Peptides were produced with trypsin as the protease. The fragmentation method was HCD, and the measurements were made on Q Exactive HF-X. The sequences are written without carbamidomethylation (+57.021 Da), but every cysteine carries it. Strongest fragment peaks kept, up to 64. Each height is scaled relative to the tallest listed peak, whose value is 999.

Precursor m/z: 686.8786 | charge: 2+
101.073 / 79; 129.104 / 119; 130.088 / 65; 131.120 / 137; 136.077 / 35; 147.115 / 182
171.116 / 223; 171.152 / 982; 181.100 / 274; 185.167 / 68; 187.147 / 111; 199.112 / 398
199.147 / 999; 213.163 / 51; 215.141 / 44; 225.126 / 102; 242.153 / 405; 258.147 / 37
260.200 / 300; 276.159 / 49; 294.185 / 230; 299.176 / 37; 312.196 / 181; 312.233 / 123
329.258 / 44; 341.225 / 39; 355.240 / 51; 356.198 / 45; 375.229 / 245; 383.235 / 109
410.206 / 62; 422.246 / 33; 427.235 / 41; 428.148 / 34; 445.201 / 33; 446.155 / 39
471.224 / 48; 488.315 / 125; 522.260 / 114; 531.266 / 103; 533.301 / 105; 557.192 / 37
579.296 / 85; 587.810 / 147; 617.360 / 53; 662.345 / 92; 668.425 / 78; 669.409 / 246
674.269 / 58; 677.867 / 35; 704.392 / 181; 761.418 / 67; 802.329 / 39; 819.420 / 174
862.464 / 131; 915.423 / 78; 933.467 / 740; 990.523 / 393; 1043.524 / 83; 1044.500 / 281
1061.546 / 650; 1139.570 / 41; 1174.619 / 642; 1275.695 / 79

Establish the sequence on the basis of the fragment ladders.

The uncharged mass of the precursor at m/z 686.8786 (2+) is 1371.743 Da.

y ions: C-terminus first, starting mass water plus a proton (19.018):
y1 147.115: +128.097 = K
y2 260.200: +113.085 = L/I
y3 375.229: +115.029 = D
y4 488.315: +113.086 = L/I
y5 617.360: +129.045 = E
y6 704.392: +87.032 = S
y7 819.420: +115.028 = D
y8 933.467: +114.047 = N
y10 1174.619: +241.152 = tentatively L/I + Q, order unknown
From the end of the y ladder to the whole peptide (MH+): 198.13 = possibly V + V

Take a proton (1.007) as the start and read the b series from the N-terminus:
b2 199.147: +198.140 = possibly V + V
b3 312.233: +113.086 = L/I

The complement of y 933.467 lies 128.06 from b 312.233: Q

Putting the steps together: [gap 198.140]LQNDSELDLK. This is not a full sequence. Any L could be I.

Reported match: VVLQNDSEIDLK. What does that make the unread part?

VV weighs 198.137, for the gap of 198.140.
Whole peptide: calculated 1371.725 Da, measured 1371.743.

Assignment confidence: very high, 99%
Peaks accounted for: 199.147 is b(2); 171.152 is a(2); 933.467 is y(8); 1174.619 is y(10); 242.153 is int LQ; 260.200 is y(2); 1044.500 is y(9)-17; 375.229 is y(3); 147.115 is y(1); 704.392 is y(6); 819.420 is y(7); 587.810 is y(10)^2+; 488.315 is y(4); 312.233 is b(3); 129.104 is y(1)-18; 522.260 is y(9)-18^2+; 531.266 is y(9)^2+; 579.296 is y(10)-17^2+; 1043.524 is y(9)-18; 101.073 is Imm-Q; 185.167 is int VL-28; 130.088 is y(1)-17; 617.360 is y(5); 213.163 is int VL; 471.224 is int LQND; 356.198 is int LQN; 341.225 is int VLQ; 446.155 is int NDSE; 677.867 is prec-18^2+; 445.201 is int DSEI